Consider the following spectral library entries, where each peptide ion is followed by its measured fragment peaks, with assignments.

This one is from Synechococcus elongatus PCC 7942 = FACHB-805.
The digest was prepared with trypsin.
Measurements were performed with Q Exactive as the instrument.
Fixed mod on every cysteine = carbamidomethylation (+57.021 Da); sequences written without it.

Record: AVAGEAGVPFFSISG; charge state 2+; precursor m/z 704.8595
MZ=102.055|INT=5 "imm E"
MZ=103.055|INT=6
MZ=120.081|INT=100 "imm F"
MZ=129.066|INT=10
MZ=136.076|INT=14
MZ=143.118|INT=46 "a(2)"
MZ=145.061|INT=5 "y(2)-H2O"
MZ=157.133|INT=6
MZ=163.071|INT=46 "y(2)"
MZ=166.053|INT=5
MZ=166.086|INT=15
MZ=171.113|INT=41 "b(2)"
MZ=173.128|INT=26
MZ=183.113|INT=5
MZ=185.128|INT=6
MZ=187.072|INT=8
MZ=201.087|INT=6
MZ=201.123|INT=21
MZ=213.087|INT=8
MZ=217.097|INT=7
MZ=217.134|INT=33
MZ=228.134|INT=9 "VAG internal"
MZ=235.108|INT=10
MZ=242.150|INT=8 "b(3)"
MZ=245.128|INT=56
MZ=254.149|INT=5 "GVP internal"
MZ=258.108|INT=25 "AGE internal"
MZ=276.154|INT=5 "y(3)"
MZ=281.113|INT=8
MZ=284.197|INT=6
MZ=299.171|INT=15 "b(4)"
MZ=311.171|INT=7
MZ=312.155|INT=6
MZ=326.170|INT=8
MZ=329.145|INT=14 "AGEA internal"
MZ=357.176|INT=7 "VAGE internal"
MZ=364.167|INT=8
MZ=383.193|INT=10
MZ=386.166|INT=6
MZ=392.197|INT=21 "PFF internal"
MZ=398.240|INT=5
MZ=410.202|INT=8 "b(5)-H2O"
MZ=414.197|INT=6
MZ=427.232|INT=10
MZ=428.212|INT=8 "b(5)"
MZ=440.215|INT=7
MZ=457.204|INT=8
MZ=457.240|INT=12
MZ=461.218|INT=34
MZ=467.224|INT=5
MZ=479.229|INT=18 "PFFS internal"
MZ=485.235|INT=13
MZ=511.251|INT=5
MZ=528.277|INT=8 "a(7)"
MZ=538.262|INT=10 "b(7)-H2O"
MZ=556.272|INT=29 "b(7)"
MZ=574.302|INT=6
MZ=584.302|INT=5
MZ=610.318|INT=5
MZ=627.346|INT=10 "a(8)"
MZ=637.330|INT=8 "b(8)-H2O"
MZ=655.340|INT=29 "b(8)"
MZ=679.342|INT=6 "PFFSIS internal"
MZ=899.455|INT=5 "b(10)"
How sure: 98%

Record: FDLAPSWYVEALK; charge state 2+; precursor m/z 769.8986
MZ=120.081|INT=93 "imm F"
MZ=129.102|INT=11 "y(1)-H2O"
MZ=130.086|INT=6 "y(1)-NH3"
MZ=136.076|INT=7 "imm Y"
MZ=147.113|INT=15 "y(1)"
MZ=157.097|INT=10 "PS-CO internal"
MZ=157.133|INT=26 "LA-CO internal"
MZ=159.092|INT=28 "imm W"
MZ=169.097|INT=4 "AP internal"
MZ=169.133|INT=7
MZ=185.092|INT=14 "PS internal"
MZ=185.128|INT=37 "LA internal"
MZ=191.118|INT=6
MZ=197.128|INT=12
MZ=201.123|INT=11 "DL-CO internal"
MZ=215.139|INT=6
MZ=217.081|INT=4
MZ=217.097|INT=14
MZ=229.118|INT=18 "DL internal"
MZ=235.108|INT=33 "a(2)"
MZ=235.144|INT=4
MZ=260.197|INT=6 "y(2)"
MZ=263.102|INT=100 "b(2)"
MZ=268.165|INT=4
MZ=274.118|INT=4 "SW internal"
MZ=288.118|INT=6
MZ=289.118|INT=5
MZ=298.212|INT=5
MZ=300.155|INT=14 "DLA internal"
MZ=310.212|INT=12
MZ=322.155|INT=4 "WY-CO internal"
MZ=330.183|INT=6
MZ=331.233|INT=10 "y(3)"
MZ=334.140|INT=6
MZ=348.192|INT=8 "a(3)"
MZ=350.150|INT=5 "WY internal"
MZ=353.160|INT=15 "PSW-H2O internal"
MZ=359.157|INT=6
MZ=371.171|INT=17 "PSW internal"
MZ=376.186|INT=41 "b(3)"
MZ=381.250|INT=4
MZ=392.181|INT=4 "YVE internal"
MZ=423.296|INT=4
MZ=442.265|INT=4 "y(4)-H2O"
MZ=454.229|INT=4
MZ=460.276|INT=24 "y(4)"
MZ=463.218|INT=5 "YVEA internal"
MZ=494.334|INT=8
MZ=506.240|INT=11
MZ=516.224|INT=5
MZ=534.234|INT=17 "PSWY internal"
MZ=546.789|INT=7 "y(9)^2"
MZ=559.344|INT=12 "y(5)"
MZ=633.302|INT=10 "PSWYV internal"
MZ=722.407|INT=13 "y(6)"
MZ=762.343|INT=8 "PSWYVE internal"
MZ=833.382|INT=13
MZ=882.565|INT=11
MZ=908.484|INT=9 "y(7)"
MZ=946.463|INT=4
MZ=995.519|INT=11 "y(8)"
MZ=1092.571|INT=40 "y(9)"
MZ=1163.608|INT=4 "y(10)"
MZ=1164.607|INT=5 "y(10)+i"
How sure: 99%